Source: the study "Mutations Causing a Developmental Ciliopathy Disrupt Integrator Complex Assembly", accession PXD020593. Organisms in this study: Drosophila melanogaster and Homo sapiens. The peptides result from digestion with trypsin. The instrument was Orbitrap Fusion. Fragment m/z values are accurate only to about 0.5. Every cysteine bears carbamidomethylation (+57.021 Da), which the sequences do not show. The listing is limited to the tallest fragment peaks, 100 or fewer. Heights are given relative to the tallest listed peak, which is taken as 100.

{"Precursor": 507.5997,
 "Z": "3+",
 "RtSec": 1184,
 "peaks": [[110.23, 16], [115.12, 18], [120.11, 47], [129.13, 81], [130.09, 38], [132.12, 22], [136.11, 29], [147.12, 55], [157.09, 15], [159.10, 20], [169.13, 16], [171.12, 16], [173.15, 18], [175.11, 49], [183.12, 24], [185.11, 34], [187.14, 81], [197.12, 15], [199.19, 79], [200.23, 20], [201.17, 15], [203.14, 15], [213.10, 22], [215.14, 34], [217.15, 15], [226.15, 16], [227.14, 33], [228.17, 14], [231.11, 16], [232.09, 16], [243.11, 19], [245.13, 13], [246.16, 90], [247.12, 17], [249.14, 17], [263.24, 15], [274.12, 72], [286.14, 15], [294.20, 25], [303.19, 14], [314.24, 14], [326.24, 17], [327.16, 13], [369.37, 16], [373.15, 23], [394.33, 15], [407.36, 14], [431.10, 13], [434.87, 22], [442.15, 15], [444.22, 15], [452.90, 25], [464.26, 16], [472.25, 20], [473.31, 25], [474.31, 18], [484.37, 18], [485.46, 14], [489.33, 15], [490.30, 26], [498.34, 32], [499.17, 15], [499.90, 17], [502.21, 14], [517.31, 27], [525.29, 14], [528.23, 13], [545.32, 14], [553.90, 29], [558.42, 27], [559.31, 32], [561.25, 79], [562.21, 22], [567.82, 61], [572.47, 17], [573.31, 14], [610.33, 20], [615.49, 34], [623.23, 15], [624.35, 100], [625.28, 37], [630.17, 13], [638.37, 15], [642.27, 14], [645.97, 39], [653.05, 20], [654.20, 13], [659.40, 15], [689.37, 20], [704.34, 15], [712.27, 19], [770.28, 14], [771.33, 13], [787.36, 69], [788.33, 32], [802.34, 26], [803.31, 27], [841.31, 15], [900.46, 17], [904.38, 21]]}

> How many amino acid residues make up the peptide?
The peptide is 13 residues long.

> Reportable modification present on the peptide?
The answer is no.

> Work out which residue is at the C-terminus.
The residue is arginine (R).

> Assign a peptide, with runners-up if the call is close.
SWLTETNKPFAAR
Conf.: firm, 99%

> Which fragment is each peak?
y1+ = 175.11, y2+ = 246.16, y4+ = 464.26, y5+ = 561.25, y6+ = 689.37, y8++ = 452.90, y9++ = 517.31, y10++ = 567.82, y11++ = 624.35, b2+ = 274.12, b11++ = 638.37, y1-H2O+ = 157.09, imm(F) = 120.11, imm(W) = 159.10, y5+ isotope = 562.21

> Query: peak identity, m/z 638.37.
m/z 638.37 represents b11++, namely the first 11 residues (SWLTETNKPFA), charge 2+.

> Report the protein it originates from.
EG:171D11.6 protein (EG:171D11.6, O46060, Drosophila melanogaster), residues 9 to 21 (shared; other genes: 1).

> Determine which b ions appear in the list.
b2 and b11.

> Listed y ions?
y1, y2, y4, y5, y6, y8, y9, y10 and y11.